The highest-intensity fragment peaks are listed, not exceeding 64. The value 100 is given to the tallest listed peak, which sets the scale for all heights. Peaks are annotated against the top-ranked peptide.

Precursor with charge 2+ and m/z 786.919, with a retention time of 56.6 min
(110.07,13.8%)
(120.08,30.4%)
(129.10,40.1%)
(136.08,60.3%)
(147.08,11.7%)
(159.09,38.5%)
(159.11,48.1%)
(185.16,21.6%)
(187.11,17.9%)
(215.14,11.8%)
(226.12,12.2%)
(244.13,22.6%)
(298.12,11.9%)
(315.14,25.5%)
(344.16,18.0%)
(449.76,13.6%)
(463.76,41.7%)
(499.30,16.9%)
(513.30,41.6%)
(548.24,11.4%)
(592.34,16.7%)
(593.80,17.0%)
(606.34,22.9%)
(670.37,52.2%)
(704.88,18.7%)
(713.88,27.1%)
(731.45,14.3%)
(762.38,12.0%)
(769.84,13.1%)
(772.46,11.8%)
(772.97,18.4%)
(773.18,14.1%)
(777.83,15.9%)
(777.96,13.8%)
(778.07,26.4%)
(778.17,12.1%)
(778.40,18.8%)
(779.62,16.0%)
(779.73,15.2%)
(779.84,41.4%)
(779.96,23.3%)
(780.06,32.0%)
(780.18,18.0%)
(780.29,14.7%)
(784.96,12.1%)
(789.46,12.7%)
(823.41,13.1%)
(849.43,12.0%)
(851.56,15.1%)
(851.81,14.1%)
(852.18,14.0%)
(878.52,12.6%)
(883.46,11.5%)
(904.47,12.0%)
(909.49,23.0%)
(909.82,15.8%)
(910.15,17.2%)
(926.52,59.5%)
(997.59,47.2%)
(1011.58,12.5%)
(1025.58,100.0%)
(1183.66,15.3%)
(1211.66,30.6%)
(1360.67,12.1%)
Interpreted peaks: 147.08: y2 +AG, 548.24: y5 +WQS, 1360.67: y12, 789.46: b7, 926.52: b8 +H, 463.76: b8²⁺, 1025.58: b9 +V, 513.30: b9²⁺, 1211.66: b10 +W, 606.34: b10²⁺, 670.37: b11²⁺ +Q, 713.88: b12²⁺ +S, 344.16: y4-H2O, 909.49: b8-NH3, 704.88: b12-H2O²⁺, 185.16: a2, 997.59: a9, 1183.66: a10, 778.40: p-NH3²⁺, 315.14: int WQ, 110.07: Imm-H, 136.08: Imm-Y, 159.09: Imm-W
Candidates, best first:
- LVGYRISHVWQSAG (confidence 99%)
PTMs: none | Formula: C72H109N21O19 | Theoretical neutral mass: 1571.8209 Da | Explained intensity: 50% | From protein: Tyrosine-protein kinase Mer (MERTK, Q12866) | Protein's organism: Homo sapiens | Observed mass: 1571.823 Da

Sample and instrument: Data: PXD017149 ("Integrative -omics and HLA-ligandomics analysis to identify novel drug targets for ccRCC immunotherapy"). Sample source (organism): Homo sapiens. Sample conditions: material: tumor tissue; clinical group: clear cell renal cell carcinoma; extract: HLA class II peptides (Tü39 and L243 immunoprecipitation). Was there a digestion step? No, the peptides were measured without protease treatment. Note that the data were acquired on LTQ Orbitrap with HCD fragmentation.